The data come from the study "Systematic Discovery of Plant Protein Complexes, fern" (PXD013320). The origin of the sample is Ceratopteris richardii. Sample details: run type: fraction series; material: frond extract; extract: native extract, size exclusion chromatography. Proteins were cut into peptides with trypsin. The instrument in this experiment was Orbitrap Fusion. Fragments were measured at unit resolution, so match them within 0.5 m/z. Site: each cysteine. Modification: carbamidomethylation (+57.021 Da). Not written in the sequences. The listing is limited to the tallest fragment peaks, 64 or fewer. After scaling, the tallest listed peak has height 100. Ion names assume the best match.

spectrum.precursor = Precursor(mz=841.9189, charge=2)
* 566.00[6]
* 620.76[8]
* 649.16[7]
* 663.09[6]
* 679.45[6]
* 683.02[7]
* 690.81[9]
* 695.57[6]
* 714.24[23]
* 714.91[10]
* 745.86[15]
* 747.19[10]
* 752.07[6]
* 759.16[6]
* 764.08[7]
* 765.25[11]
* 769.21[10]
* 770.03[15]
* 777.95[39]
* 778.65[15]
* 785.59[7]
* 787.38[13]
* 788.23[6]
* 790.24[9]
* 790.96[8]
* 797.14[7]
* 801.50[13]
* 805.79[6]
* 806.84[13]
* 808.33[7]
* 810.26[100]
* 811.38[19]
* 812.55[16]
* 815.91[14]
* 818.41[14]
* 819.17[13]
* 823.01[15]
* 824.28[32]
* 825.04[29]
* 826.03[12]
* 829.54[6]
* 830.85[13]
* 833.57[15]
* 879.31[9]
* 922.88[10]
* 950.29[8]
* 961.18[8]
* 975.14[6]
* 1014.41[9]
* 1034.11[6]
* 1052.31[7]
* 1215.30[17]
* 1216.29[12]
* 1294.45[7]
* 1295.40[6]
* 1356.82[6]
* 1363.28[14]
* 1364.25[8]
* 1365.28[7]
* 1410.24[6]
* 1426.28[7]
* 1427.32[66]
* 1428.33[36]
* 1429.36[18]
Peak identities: y13^2 at 777.95 | b7-NH3 at 787.38 | y7 at 879.31 | y8 at 950.29 | y5 at 649.16 | b11 at 1294.45 | b7-NH3+i at 788.23 | b11+i at 1295.40
Putative peptide: KKPDYTADDM(ox)ILEK (prob. 0.99)
Molecular formula: C73H119N17O26S
Calculated mass: 1681.8233 Da
Matched intensity: 11%
Bonds covered: 5 of 13
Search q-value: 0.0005
From protein: NAD-dependent epimerase/dehydratase domain-containing protein (KP509_11G048000, A0A8T2TU57)